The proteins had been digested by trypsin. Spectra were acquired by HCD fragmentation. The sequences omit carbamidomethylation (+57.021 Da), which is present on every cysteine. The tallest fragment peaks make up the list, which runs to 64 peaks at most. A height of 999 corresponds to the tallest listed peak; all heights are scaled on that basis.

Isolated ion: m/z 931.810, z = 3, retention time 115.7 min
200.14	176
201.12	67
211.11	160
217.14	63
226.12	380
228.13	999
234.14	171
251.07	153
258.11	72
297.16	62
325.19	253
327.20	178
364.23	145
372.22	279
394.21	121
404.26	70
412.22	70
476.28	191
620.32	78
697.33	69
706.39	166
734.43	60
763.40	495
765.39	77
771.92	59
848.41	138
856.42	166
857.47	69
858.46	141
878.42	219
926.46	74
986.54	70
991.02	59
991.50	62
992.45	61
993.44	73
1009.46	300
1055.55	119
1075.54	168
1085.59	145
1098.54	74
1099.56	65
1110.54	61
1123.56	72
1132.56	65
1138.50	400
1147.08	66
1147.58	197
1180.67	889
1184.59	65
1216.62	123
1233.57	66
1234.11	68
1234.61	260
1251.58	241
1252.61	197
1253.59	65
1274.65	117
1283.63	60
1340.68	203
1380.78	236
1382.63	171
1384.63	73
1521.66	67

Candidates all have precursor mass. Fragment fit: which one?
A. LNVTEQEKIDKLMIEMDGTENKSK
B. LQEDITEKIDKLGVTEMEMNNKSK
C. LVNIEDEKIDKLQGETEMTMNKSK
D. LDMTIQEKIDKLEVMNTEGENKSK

A - LNVTEQEKIDKLMIEMDGTENKSK. The matched b and y ions number 16 for A, 3 for B, 7 for C and 4 for D.

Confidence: near certain, 99%
Identified fragments: 200.14 a2, 201.12 VT internal, 211.11 b2-NH3, 228.13 b2, 234.14 y2, 258.11 EQ internal, 327.20 b3, 476.28 y4, 706.39 y6, 763.40 y7, 771.92 b13^2, 878.42 y8, 926.46 y16^2, 992.45 y9-NH3, 1009.46 y9, 1110.54 y19-NH3^2, 1138.50 y10, 1233.57 y11-H2O, 1234.11 y21^2, 1251.58 y11, 1274.65 y22-H2O^2, 1283.63 y22^2, 1340.68 y23^2, 1382.63 y12